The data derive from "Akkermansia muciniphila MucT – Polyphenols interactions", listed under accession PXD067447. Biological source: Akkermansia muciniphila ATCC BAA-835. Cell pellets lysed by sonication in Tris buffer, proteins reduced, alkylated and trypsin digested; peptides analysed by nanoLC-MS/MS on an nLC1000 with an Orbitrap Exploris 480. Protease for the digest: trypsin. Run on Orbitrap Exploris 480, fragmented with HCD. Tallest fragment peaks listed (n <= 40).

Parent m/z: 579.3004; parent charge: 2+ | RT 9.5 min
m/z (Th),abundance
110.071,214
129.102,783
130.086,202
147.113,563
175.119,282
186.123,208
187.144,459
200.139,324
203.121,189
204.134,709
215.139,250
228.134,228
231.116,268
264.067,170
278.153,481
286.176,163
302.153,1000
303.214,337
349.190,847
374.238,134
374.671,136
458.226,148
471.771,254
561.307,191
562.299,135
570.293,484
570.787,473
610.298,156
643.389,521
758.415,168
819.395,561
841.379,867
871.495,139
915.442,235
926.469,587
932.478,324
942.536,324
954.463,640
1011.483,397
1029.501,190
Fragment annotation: 129.102 y1-H2O; 130.086 y1-NH3; 147.113 y1; 186.123 y2-H2O; 204.134 y2; 228.134 GLG internal; 374.238 y4; 570.293 p-H2O²⁺; 570.787 p-NH3²⁺; 610.298 b6; 841.379 b9; 926.469 a10; 954.463 b10; 1011.483 b11
Best hit: RLGN[Ammonia-loss]GESSGLGK - less likely, 35%
Measured neutral mass: 1156.586 Da